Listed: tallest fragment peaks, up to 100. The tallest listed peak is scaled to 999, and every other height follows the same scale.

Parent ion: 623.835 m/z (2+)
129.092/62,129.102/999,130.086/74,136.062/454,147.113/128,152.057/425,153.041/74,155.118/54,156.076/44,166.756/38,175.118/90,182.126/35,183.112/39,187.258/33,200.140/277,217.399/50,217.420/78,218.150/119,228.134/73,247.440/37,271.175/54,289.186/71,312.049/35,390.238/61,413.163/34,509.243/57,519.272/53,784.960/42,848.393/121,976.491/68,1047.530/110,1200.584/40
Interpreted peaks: y1-H2O = 129.102, b2 = 200.140, y1 = 147.113, y8 = 848.393, y2 = 218.150, y10 = 1047.530, y1-NH3 = 130.086, y3 = 289.186, y9 = 976.491, y4 = 390.238, b3 = 271.175, y5 = 519.272, b2-NH3 = 183.112, b2-H2O = 182.126
Plausible peptides:
  AKAKAEEETAAK | 0.99
Explained intensity: 56%
Cleavages seen: 8 of 11
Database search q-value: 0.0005
Stretches of unproven order: A1-K2, A5-E7

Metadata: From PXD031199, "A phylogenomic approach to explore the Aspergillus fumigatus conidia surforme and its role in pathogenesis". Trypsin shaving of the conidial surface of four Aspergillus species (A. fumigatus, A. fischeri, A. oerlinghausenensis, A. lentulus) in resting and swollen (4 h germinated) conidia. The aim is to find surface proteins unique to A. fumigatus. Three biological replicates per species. Experimental condition: material: conidial surface peptides (trypsin shaving); medium: potato dextrose agar. Proteins were digested with trypsin. Instrument of acquisition: Q Exactive HF.